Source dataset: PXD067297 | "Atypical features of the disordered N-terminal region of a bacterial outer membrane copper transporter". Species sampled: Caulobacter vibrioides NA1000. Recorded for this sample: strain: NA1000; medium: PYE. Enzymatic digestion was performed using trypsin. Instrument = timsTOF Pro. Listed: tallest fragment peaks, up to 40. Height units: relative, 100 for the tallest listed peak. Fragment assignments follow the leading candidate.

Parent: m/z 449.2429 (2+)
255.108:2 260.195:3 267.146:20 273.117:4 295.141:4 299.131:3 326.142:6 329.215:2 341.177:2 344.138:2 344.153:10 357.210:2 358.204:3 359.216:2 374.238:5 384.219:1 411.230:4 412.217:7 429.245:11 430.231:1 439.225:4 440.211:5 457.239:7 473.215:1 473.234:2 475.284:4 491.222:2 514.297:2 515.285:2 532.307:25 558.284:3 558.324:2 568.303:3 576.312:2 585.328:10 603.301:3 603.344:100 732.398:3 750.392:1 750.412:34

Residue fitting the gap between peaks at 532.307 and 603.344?
The spacing comes out at 71.037. That corresponds to alanine (A), residue mass 71.037.

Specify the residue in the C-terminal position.
Lysine, K.

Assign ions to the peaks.
260.20 y2 +IK, 374.24 y3 +N, 475.28 y4 +T, 532.31 y5 +G, 603.34 y6 +A, 750.41 y7 +F, 295.14 b2 +FF, 357.21 y3-NH3, 514.30 y5-H2O, 515.29 y5-NH3, 585.33 y6-H2O, 732.40 y7-H2O, 267.15 a2, 255.11 GTN-H2O internal, 273.12 GTN internal, 344.15 AGTN internal

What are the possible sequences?
FFAGTNIK - confident

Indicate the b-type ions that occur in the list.
b2.

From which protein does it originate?
Putative NADH dehydrogenase/NAD(P)H nitroreductase CCNA_00059 (CCNA_00059, B8GXF0), residues 157 to 164.

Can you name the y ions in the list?
y2, y3, y4, y5, y6 and y7.